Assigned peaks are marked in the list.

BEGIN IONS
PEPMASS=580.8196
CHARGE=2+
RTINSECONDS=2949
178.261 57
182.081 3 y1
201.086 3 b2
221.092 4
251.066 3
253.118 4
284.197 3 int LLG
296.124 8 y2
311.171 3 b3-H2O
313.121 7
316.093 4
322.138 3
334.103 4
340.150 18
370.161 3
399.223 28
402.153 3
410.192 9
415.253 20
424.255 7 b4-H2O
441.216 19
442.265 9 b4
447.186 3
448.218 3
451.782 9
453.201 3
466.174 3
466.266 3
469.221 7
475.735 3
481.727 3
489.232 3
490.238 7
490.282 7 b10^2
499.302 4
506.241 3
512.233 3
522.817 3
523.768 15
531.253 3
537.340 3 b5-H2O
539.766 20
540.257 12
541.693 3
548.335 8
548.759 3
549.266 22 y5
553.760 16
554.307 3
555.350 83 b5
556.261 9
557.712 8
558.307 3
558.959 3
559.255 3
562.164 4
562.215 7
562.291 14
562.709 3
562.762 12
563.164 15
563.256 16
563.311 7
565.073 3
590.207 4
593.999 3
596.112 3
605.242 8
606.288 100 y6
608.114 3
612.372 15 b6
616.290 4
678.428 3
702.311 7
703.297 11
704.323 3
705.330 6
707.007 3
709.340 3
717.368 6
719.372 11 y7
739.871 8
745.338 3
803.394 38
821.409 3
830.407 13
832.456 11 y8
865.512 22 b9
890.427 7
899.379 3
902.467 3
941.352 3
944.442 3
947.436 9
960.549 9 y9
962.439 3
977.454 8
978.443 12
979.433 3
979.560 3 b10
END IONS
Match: AEKLLGPGVNY - 99%
Elemental formula: C53H85N13O16 | Calculated mass: 1159.6237 Da | Mass error: +0.8 ppm | Matched intensity: 34% | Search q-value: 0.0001 | Precursor neutral mass: 1159.625 Da | Residues whose order the peaks leave open: A1-E2, P7-V9

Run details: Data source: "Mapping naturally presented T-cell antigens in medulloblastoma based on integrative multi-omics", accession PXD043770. The sample comes from Homo sapiens. Sample details: material: brain tumor tissue; clinical group: medulloblastoma; extract: HLA class I immunoprecipitation (W6/32). Was there a digestion step? No, the peptides were measured without protease treatment. For these measurements the instrument was Orbitrap Fusion Lumos and fragmentation was done by CID.